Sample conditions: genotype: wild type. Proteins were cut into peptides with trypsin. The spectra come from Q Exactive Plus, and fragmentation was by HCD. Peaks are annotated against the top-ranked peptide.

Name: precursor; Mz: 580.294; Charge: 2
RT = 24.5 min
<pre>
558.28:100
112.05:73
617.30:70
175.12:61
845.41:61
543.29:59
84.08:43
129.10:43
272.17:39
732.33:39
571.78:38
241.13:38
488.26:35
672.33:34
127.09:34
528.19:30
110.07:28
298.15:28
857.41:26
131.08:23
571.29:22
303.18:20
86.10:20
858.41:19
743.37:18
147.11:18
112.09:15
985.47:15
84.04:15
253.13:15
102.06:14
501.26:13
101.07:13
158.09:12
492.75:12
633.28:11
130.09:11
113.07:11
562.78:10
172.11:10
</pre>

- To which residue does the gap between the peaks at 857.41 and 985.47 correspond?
  The residue mass of glutamine (Q) is 128.06, which matches the gap of 128.06.

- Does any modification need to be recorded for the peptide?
  Yes. Modification entry: carbamidomethylation on the N-terminus.

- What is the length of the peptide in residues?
  9 residues long.

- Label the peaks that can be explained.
  617.30 is y5 | 175.12 is y1 | 845.41 is y7 | 543.29 is b4 | 732.33 is y6 | 571.78 is prec-17^2+ | 488.26 is y4 | 672.33 is b5 | 298.15 is b2-17 | 857.41 is b7 | 131.08 is a1 | 571.29 is prec-18^2+ | 303.18 is y2 | 86.10 is imm L/I | 743.37 is b6 | 112.09 is imm R-17 | 985.47 is b8 | 84.04 is imm E-18 | 102.06 is imm E | 501.26 is y8^2+ | 101.07 is imm Q | 158.09 is y1-17 | 492.75 is y8-17^2+

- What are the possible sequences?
  1. (+57.02)-TRIDEANQR, probable

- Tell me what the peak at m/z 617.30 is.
  The peak at m/z 617.30 is assigned to y5, which represents the last 5 residues (EANQR), charge 1+.

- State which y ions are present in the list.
  y1, y2, y4, y5, y6, y7 and y8.

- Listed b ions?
  b4, b5, b6, b7 and b8.

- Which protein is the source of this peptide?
  Synaptosomal-associated protein 25 (Snap25, P60879), residues 190 to 198.